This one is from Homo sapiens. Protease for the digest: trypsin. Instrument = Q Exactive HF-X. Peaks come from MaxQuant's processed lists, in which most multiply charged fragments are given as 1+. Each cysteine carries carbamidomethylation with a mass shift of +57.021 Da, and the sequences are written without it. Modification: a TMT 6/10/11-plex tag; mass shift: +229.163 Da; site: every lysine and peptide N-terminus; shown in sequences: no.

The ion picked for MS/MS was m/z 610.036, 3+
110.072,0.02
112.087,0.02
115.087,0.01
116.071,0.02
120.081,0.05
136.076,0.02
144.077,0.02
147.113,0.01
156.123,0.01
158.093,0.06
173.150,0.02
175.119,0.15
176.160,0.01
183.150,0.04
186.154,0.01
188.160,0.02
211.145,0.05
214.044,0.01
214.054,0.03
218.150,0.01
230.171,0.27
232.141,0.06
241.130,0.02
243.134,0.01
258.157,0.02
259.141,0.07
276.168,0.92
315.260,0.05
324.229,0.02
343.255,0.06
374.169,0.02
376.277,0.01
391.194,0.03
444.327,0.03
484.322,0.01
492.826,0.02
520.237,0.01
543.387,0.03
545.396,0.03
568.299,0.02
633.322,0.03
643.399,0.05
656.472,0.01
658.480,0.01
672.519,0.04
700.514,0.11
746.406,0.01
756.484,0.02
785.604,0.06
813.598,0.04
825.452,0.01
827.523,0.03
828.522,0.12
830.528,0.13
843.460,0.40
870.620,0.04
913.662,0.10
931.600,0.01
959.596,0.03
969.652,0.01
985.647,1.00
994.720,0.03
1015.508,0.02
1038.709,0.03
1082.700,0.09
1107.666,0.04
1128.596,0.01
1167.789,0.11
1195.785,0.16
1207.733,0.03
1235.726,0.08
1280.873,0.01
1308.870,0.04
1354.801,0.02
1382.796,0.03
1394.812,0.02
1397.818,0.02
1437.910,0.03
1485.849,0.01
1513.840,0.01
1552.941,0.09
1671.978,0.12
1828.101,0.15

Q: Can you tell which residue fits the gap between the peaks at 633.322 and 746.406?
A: The peaks are 113.084 apart, matching leucine or isoleucine (L/I) with residue mass 113.084.

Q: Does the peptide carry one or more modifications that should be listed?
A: No, none.

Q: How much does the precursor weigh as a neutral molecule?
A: With 1.00728 as the proton mass, (m/z − 1.00728) × 3 = 1827.086 Da.

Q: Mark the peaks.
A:
112.087 → immonium R-NH3
158.093 → y1-NH3
175.119 → y1
183.150 → PL-CO internal
211.145 → PL internal
230.171 → tag ion
243.134 → LE internal
258.157 → y2-H2O
259.141 → y2-NH3
276.168 → y2
315.260 → a1
324.229 → PLL internal
343.255 → b1
374.169 → y3-NH3
391.194 → y3
484.322 → b5-H2O++
520.237 → y4
568.299 → PLLED internal
633.322 → y5
643.399 → KIGD internal
672.519 → a2
700.514 → b2
746.406 → y6
785.604 → a3
813.598 → b3
825.452 → y7-H2O
843.460 → y7
870.620 → b4
985.647 → b5
1015.508 → y9
1082.700 → b6
1128.596 → y10
1167.789 → a7
1195.785 → b7
1280.873 → a8
1308.870 → b8
1437.910 → b9
1485.849 → y11
1552.941 → b10
1828.101 → precursor

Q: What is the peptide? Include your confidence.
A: IKIGDPLLEDTR 99%

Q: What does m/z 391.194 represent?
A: Assignment for m/z 391.194: y3, i.e. the last 3 residues (DTR), charge 1+.

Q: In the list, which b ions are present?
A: b1, b2, b3, b4, b5, b6, b7, b8, b9 and b10.

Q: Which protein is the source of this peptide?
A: 4-trimethylaminobutyraldehyde dehydrogenase (ALDH9A1, P49189), residues 315 to 326.